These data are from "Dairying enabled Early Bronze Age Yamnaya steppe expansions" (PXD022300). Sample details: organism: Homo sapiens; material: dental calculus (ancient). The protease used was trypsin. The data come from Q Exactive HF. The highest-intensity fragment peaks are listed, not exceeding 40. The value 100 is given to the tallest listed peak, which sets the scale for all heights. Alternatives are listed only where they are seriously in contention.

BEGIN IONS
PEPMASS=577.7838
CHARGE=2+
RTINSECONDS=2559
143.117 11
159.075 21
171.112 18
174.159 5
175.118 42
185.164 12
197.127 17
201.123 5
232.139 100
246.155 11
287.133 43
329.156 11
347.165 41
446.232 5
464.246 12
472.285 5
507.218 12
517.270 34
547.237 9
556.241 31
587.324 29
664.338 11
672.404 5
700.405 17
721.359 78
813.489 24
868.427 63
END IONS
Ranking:
1. TGQFGFAVN[+0.9840]GR (0.99)
PTMs: deamidation on N9; Molecular formula: C51H75N15O16; Calculated monoisotopic mass: 1153.5516 Da; Error: +1.2 ppm; Explained intensity: 71%; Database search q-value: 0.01; Stretches of unproven order: T1-G2
Peak annotations: 175.118 y1, 232.139 y2, 347.165 y3, 446.232 y4, 517.270 y5, 664.338 y6, 721.359 y7, 868.427 y8, 159.075 b2, 287.133 b3, 329.156 y3-H2O, 143.117 int. AV-CO, 171.112 int. AV